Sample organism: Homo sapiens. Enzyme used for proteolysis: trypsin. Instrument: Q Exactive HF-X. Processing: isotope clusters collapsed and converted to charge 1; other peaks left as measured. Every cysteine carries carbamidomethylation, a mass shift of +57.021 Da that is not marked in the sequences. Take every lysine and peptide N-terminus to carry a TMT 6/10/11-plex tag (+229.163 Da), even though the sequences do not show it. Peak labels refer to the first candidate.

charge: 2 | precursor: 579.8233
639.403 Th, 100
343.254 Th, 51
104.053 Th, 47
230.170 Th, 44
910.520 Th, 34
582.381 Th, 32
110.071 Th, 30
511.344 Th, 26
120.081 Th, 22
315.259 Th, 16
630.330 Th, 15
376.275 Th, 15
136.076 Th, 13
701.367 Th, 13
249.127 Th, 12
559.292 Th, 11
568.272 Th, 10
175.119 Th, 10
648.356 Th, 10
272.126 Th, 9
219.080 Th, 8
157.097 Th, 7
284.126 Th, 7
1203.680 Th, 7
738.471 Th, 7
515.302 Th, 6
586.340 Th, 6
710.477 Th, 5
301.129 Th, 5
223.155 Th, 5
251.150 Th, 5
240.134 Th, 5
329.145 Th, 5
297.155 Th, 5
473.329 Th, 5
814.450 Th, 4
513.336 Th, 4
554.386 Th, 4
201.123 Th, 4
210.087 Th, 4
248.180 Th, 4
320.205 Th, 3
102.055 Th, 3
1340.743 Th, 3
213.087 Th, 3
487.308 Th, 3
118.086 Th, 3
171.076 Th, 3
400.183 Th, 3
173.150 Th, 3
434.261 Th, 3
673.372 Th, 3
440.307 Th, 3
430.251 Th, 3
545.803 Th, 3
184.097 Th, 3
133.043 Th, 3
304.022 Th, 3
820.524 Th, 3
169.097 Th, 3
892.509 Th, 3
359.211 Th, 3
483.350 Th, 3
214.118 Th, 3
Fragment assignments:
ion	m/z
immonium M	104.053
y1	118.086
GV internal	157.097
PA internal	169.097
GVG internal	214.118
cleaved tag	230.170
PAA internal	240.134
y2	249.127
VGD internal	272.126
PAAG internal	297.155
a1	315.259
GVGD internal	329.145
b1	343.254
b2	440.307
a3	483.350
b3	511.344
a4	554.386
b4	582.381
b5	639.403
a6	710.477
b6	738.471
b8-H2O	892.509
b8	910.520
Possible sequences: {"LPAAGVGDMV": 0.99}
Modified residues: only the fixed ones | Formula: C48[13C]4H88N11[15N]O15S | Error: +0.3 ppm | Explained intensity: 61% | Bond coverage: 8 of 9 | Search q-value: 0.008 | Organism: Homo sapiens | Observed mass: 1157.632 Da | Peptide ends: one end was not made by the enzyme | Order taken from the database: G7-D8